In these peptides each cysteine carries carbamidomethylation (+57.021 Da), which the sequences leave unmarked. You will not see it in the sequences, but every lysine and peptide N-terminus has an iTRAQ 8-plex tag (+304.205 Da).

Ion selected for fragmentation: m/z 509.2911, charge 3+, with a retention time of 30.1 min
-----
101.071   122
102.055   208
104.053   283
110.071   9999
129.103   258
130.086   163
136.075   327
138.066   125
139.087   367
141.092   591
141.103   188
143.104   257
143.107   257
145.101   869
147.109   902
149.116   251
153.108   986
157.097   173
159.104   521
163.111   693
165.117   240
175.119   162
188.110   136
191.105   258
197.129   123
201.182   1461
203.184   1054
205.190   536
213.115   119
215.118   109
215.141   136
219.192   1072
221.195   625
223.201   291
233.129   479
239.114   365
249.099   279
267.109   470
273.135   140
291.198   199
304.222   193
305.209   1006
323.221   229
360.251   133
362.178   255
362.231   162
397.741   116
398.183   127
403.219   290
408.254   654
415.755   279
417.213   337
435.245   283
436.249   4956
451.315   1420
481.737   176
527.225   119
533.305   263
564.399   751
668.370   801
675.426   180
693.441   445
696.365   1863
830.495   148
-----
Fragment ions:
102.055	immonium E
104.053	immonium M
110.071	immonium H
136.075	immonium Y
239.114	int. HE-CO
249.099	int. HE-H2O
267.109	int. HE
305.209	cleaved tag
398.183	int. PYH
408.254	a1
415.755	y4²⁺
417.213	b4²⁺
436.249	b1
451.315	y1
481.737	b5²⁺
527.225	int. PYHE
533.305	b2
564.399	y2
668.370	a3
675.426	y3-H2O
693.441	y3
696.365	b3
830.495	y4
Best match: MPYHEIK
Assignment confidence: 0.99
Mass error: -4.5 ppm

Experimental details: Organism(s): Capra hircus. Conditions of this sample: strain: Anhui white goat; material: ovary; itraq mix: prepubertal and pubertal ovaries. Cleaved with trypsin. The data come from Q Exactive HF.